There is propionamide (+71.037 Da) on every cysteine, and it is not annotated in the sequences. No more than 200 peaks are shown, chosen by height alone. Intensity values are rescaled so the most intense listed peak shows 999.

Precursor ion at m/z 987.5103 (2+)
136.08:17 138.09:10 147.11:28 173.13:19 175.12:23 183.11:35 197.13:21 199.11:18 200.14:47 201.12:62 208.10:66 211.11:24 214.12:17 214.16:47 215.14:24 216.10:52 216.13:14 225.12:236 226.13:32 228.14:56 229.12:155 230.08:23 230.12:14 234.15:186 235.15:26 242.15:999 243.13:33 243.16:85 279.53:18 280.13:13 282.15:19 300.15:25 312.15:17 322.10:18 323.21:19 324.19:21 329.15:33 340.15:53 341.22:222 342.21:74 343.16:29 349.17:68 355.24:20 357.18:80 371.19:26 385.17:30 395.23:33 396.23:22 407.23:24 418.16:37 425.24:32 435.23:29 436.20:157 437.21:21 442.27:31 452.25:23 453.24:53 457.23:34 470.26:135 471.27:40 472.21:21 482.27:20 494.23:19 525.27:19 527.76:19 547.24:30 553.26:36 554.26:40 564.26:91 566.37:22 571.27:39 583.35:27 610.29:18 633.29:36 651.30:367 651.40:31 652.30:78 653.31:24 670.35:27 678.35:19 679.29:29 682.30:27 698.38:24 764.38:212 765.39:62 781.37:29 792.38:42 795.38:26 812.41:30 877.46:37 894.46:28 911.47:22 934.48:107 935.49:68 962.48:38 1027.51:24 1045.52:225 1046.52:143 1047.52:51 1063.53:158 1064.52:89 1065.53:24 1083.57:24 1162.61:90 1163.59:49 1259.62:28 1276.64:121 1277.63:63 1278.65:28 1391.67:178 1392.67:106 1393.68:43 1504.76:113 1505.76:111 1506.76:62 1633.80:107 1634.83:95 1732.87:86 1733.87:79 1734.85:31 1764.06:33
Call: LQVELDNVT(fo)GLLSQSDSK
Confidence: probable, 90%
Not ruled out: nothing close
Elemental formula: C83H140N22O33
Calculated mass: 1972.9953 Da
Matched intensity: 81%
Cleavages seen: 16 of 17
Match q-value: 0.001
Source protein: Myosin-9 (MYH9, P35579)
Position in protein: 1278-1295
Organism: Homo sapiens
Neutral mass: 1973.006 Da
Marked peaks: 147.11 -> y1; 234.15 -> y2; 349.17 -> y3; 436.20 -> y4; 564.26 -> y5; 651.30 -> y6; 764.38 -> y7; 877.46 -> y8; 934.48 -> y9; 1063.53 -> y10; 1162.61 -> y11; 1276.64 -> y12; 1391.67 -> y13; 1504.76 -> y14; 1633.80 -> y15; 1732.87 -> y16; 242.15 -> b2; 341.22 -> b3; 470.26 -> b4; 583.35 -> b5; 698.38 -> b6; 812.41 -> b7; 216.13 -> y2-H2O; 547.24 -> y5-NH3; 633.29 -> y6-H2O; 1045.52 -> y10-H2O; 1259.62 -> y12-NH3; 225.12 -> b2-NH3; 323.21 -> b3-H2O; 324.19 -> b3-NH3; 452.25 -> b4-H2O; 453.24 -> b4-NH3; 795.38 -> b7-NH3; 894.46 -> b8-NH3; 214.16 -> a2; 173.13 -> int(LS-CO); 183.11 -> int(LS-H2O); 200.14 -> int(QV-CO); 201.12 -> int(LS); 211.11 -> int(VE-H2O); 214.12 -> int(NV); 215.14 -> int(EL-CO); 216.10 -> int(SQ); 228.14 -> int(QV); 229.12 -> int(VE); 230.08 -> int(DN); 243.13 -> int(EL); 282.15 -> int(T(fo)GL-H2O); 300.15 -> int(T(fo)GL); 329.15 -> int(DNV); 342.21 -> int(VEL); 343.16 -> int(LDN); 357.18 -> int(QVE); 418.16 -> int(SQSD); 457.23 -> int(VELD); 226.13 -> b2-NH3 M+1; 230.12 -> int(VE) M+1; 235.15 -> y2 M+1; 243.16 -> b2 M+1; 437.21 -> y4 M+1; 471.27 -> b4 M+1; 652.30 -> y6 M+1; 653.31 -> y6 M+2; 765.39 -> y7 M+1; 935.49 -> y9 M+1; 1046.52 -> y10-H2O M+1; 1047.52 -> y10-H2O M+2; 1392.67 -> y13 M+1; 1393.68 -> y13 M+2; 1505.76 -> y14 M+1; 1506.76 -> y14 M+2; 1733.87 -> y16 M+1

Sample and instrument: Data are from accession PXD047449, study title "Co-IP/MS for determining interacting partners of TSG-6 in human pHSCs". The sample is from Homo sapiens. Sample details: material: primary hepatic stellate cells; treatment: recombinant His-tagged TSG-6; time: 2 h; extract: anti-His tag co-immunoprecipitation. enzyme=trypsin. Acquisition details: instrument Orbitrap Fusion, fragmentation HCD.